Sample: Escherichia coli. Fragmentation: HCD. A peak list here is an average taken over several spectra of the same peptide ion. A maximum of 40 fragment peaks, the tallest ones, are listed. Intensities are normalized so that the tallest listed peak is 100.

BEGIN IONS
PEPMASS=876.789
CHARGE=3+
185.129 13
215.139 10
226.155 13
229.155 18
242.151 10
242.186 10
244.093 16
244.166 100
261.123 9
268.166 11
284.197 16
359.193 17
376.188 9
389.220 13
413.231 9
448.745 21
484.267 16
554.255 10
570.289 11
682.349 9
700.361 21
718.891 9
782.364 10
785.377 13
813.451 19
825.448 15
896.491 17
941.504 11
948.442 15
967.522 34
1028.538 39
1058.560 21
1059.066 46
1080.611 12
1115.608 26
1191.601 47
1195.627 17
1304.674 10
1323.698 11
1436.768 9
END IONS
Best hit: ATLKPEGQAALDQLYSQLS(+27.99)NLDPK
Confidence: tentative
Other contenders: ATLKPEGQAALDQLYS(+27.99)QLSNLDPK [tentative]
From protein: Outer membrane protein A (ompA, P0A910)
Ions assigned (best match): 185.129 int. AL; 215.139 int. TL; 226.155 y2-H2O+; 242.151 int. QL; 242.186 int. LK; 244.093 int. DQ; 244.166 y2+; 268.166 b3-H2O+; 359.193 y3+; 413.231 b8++; 448.745 b9++; 484.267 b10++; 554.255 int. PEGQAA; 718.891 b14++; 825.448 b8+; 896.491 b9+; 967.522 b10+; 1080.611 b11+; 1195.627 b12+; 1323.698 b13+; 1436.768 b14+